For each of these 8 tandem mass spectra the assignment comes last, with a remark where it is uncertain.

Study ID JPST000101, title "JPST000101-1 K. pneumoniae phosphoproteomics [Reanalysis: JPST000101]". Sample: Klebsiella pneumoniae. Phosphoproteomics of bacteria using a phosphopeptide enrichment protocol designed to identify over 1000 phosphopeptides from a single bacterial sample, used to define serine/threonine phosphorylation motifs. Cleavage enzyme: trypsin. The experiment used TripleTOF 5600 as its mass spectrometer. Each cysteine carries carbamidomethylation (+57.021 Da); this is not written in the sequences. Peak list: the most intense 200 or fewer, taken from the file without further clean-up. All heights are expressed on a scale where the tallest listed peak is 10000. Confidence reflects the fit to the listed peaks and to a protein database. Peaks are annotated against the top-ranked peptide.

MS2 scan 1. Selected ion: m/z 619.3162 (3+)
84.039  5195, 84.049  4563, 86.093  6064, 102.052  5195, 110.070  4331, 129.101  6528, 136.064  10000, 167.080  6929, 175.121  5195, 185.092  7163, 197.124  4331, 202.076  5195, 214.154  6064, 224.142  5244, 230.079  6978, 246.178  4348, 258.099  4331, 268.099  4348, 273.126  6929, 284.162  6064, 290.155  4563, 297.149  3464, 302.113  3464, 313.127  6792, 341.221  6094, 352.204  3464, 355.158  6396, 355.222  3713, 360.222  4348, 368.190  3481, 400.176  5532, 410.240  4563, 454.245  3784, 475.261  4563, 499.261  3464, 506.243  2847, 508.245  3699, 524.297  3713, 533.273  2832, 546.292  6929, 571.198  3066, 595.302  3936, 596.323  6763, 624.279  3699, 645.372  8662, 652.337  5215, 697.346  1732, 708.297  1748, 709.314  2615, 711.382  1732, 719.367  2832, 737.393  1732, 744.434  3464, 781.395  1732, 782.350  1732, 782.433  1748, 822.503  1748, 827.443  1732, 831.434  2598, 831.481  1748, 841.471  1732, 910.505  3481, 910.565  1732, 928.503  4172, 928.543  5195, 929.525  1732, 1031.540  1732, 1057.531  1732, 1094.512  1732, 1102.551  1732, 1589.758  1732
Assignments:
246.178: y(2)
360.222: y(3)
475.261: y(4)
546.292: y(5)
744.434: y(7)
928.503: y(9)
1057.531: y(10)
341.221: b(3)
129.101: y(1)-H2O
910.505: y(9)-H2O
224.142: b(2)-H2O
410.240: b(4)-H2O
652.337: b(7)-H2O
781.395: b(8)-H2O
1094.512: b(11)-H2O
214.154: a(2)
284.162: internal PSV
Peptide call: QIVSNAGEEPSVVAN[+0.9840]NVK
Chance of being right: 75%
Competing matches: QIVSNAGEEPSVVANN[+0.9840]VK (prob. 10%)
Too few site-determining ions to place the modification firmly.
Observed mass: 1854.927 Da

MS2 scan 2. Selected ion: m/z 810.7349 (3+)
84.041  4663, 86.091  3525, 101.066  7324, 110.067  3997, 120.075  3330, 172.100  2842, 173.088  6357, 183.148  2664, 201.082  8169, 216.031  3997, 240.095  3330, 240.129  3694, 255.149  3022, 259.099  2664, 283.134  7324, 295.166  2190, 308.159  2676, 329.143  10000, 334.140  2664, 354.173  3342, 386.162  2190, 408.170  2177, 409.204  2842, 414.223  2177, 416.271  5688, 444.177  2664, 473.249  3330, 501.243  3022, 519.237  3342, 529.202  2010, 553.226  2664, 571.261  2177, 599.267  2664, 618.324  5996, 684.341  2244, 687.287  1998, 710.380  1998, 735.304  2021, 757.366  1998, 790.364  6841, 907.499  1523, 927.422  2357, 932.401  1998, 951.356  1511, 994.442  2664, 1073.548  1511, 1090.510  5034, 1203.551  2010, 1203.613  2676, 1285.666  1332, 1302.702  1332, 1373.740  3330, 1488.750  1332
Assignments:
618.324: y(5)
790.364: y(7)
927.422: y(8)
1090.510: y(9)
1203.551: y(10)
201.082: b(2)
329.143: b(3)
173.088: a(2)
Peptide call: AEQLPGQAFDAVIYHGDSDQLR
Chance of being right: 90%
Competing matches: none
PTMs: none | Observed mass: 2429.183 Da

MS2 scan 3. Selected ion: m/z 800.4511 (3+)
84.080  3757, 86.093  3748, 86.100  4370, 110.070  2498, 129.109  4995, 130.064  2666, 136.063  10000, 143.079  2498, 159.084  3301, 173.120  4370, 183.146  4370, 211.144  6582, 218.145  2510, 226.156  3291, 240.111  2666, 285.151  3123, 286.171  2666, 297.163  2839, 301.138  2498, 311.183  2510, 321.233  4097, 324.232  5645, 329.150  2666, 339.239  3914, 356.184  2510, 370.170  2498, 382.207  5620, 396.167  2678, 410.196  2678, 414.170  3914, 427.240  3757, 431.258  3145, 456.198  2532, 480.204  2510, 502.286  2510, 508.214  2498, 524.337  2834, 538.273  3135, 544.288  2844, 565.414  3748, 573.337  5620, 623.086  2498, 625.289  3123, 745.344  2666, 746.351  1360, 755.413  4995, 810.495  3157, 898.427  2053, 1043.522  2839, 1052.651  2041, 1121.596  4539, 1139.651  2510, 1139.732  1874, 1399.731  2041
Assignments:
431.258: y(4)
573.337: y(6)
226.156: b(2)
339.239: b(3)
565.414: b(5)
810.495: b(8)
1139.651: b(12)
1399.731: b(14)
755.413: y(8)-NH3
321.233: b(3)-H2O
84.080: immonium K-NH3
Peptide call: KPLIISGTNAGSMEIIQAAANVAK picked at isotope +2
Chance of being right: 40%
Competing matches: KPLIISGTNAGSMEILQAAANVAK picked at isotope +2 (prob. 40%)
I/L variants: identical fragment masses.
Observed mass: 2398.331 Da (M+2 peak)

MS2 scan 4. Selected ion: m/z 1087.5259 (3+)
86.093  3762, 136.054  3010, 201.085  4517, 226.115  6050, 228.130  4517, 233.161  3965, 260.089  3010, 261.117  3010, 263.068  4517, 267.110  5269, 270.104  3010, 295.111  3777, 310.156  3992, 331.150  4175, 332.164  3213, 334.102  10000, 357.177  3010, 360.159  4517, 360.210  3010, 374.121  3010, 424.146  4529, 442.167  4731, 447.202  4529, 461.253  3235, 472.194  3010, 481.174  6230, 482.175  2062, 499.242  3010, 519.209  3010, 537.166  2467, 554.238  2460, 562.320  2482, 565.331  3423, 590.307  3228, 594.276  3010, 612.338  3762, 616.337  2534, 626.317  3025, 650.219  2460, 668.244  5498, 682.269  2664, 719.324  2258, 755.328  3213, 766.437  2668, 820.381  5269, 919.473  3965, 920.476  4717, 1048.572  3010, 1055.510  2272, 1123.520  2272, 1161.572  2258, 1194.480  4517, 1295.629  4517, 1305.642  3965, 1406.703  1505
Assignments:
461.253: y(4)
719.324: y(6)
820.381: y(7)
1161.572: y(10)
1305.642: y(12)
263.068: b(2)
334.102: b(3)
481.174: b(4)
482.175: b(4) iso1
Peptide call: M[+15.9949]DAFIQYGIVAGVQAMQDSGLEVTEENATR picked at isotope +1
Chance of being right: 80%
Competing matches: none
Observed mass: 3259.556 Da (M+1 peak)

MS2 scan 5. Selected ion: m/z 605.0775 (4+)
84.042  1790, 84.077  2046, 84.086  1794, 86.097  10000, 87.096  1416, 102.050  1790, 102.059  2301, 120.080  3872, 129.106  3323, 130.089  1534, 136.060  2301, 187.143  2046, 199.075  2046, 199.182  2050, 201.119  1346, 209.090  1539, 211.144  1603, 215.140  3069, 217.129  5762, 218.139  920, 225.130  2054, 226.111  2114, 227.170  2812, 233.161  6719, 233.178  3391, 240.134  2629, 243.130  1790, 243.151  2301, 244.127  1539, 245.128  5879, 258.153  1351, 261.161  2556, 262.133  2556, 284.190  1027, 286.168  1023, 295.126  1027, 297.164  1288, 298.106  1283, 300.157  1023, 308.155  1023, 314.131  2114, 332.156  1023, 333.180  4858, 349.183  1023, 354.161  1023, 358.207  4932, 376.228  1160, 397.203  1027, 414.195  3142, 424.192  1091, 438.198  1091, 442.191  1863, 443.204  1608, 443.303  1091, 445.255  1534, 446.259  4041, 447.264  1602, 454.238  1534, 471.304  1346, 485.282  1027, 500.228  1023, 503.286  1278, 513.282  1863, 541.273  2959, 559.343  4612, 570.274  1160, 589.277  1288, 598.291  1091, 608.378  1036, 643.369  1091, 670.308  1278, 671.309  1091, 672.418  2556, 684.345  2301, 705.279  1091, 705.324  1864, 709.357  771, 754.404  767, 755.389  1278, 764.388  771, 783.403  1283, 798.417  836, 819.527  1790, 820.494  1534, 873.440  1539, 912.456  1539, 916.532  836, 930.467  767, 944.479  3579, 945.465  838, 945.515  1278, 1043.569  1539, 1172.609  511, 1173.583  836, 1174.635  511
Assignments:
333.180: y(3)
446.259: y(4)
559.343: y(5)
672.418: y(6)
916.532: y(8)
261.161: b(2)
503.286: b(4)
873.440: b(8)
944.479: b(9)
1043.569: b(10)
1172.609: b(11)
244.127: y(2)-H2O
243.151: b(2)-H2O
485.282: b(4)-H2O
349.183: b(6)-H2O 2+
798.417: b(7)-H2O
513.282: b(10)-H2O 2+
233.161: a(2)
300.157: internal AVE
314.131: internal PDT
442.191: internal PDTGA
86.097: immonium L/I
120.080: immonium F
447.264: y(4) iso1
Peptide call: FINKPDTGAVELESPFILLADK
Chance of being right: 90%
Competing matches: none
PTMs: none | Observed mass: 2416.281 Da

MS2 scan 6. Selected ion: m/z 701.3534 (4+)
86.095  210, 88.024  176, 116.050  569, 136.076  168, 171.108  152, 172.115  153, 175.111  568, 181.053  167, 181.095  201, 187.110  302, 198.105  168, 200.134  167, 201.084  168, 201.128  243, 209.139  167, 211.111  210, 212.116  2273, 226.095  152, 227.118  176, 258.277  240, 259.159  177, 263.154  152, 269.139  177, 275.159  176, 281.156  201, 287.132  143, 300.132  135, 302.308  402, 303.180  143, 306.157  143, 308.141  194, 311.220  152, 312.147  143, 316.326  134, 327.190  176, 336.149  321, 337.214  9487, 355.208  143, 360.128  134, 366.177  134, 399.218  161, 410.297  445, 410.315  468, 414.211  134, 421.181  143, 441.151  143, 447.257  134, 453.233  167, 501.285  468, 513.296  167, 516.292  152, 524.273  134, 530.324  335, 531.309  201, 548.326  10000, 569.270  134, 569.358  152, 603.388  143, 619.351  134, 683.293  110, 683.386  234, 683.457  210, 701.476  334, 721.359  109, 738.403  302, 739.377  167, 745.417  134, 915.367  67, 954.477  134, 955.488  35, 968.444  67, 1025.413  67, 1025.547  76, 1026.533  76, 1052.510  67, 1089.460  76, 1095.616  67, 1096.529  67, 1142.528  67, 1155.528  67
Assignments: none made
Peptide call: no confident match
Observed mass: 2801.384 Da

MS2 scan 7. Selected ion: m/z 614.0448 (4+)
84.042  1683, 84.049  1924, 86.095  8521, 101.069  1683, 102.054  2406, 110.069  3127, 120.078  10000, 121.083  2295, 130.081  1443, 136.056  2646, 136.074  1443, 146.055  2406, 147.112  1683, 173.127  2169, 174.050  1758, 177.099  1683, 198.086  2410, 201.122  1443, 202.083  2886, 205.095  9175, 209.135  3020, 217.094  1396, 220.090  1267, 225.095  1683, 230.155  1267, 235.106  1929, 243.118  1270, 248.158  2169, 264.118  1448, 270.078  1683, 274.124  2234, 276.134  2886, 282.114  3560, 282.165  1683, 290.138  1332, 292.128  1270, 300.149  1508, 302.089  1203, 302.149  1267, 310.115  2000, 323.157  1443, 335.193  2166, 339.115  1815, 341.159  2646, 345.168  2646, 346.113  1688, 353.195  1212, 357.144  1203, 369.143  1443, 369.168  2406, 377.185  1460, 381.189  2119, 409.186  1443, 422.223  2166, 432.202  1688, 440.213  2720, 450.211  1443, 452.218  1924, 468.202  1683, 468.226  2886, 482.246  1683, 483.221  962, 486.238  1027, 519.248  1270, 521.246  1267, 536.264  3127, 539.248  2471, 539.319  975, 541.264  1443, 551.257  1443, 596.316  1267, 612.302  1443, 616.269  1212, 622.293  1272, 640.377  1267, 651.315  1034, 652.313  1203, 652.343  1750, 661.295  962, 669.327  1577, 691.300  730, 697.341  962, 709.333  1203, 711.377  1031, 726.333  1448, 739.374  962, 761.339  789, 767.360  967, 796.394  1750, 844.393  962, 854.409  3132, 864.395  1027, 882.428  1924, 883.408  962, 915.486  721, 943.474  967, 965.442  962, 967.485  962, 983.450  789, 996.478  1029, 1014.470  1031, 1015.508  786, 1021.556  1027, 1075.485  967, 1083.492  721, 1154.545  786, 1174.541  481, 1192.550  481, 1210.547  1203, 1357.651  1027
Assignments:
147.112: y(1)
248.158: y(2)
335.193: y(3)
422.223: y(4)
536.264: y(5)
726.333: y(6)
854.409: y(8)
983.450: y(9)
205.095: b(2)
276.134: b(3)
844.393: b(9)
943.474: b(10)
1357.651: b(14)
519.248: y(5)-NH3
965.442: y(9)-H2O
483.221: y(9)-H2O 2+
796.394: y(15)-H2O 2+
996.478: b(11)-H2O
177.099: a(2)
381.189: internal GSHV
86.095: immonium L/I
102.054: immonium E
110.069: immonium H
120.078: immonium F
121.083: immonium F iso1
Peptide call: FGASISGSHVAIDDIEGAW[+3.9949]NSSTK
Chance of being right: 90%
Competing matches: none
PTMs: oxidation to kynurenine on W19 | Observed mass: 2452.150 Da

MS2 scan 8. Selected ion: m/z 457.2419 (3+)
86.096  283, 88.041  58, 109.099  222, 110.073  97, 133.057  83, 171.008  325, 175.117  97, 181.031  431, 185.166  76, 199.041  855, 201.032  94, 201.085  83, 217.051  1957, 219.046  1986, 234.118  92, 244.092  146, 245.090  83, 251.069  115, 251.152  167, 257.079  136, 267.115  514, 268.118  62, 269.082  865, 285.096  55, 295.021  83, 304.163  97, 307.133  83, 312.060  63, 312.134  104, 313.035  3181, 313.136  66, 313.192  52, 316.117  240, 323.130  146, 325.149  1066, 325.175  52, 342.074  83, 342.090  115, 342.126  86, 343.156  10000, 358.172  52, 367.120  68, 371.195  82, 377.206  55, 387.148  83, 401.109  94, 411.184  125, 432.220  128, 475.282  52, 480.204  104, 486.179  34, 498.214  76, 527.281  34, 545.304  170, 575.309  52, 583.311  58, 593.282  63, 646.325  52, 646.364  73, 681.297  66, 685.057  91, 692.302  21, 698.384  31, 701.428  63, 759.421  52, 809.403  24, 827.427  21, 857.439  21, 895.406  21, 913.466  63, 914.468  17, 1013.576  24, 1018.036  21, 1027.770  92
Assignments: none made
Peptide call: unassigned
Observed mass: 1368.704 Da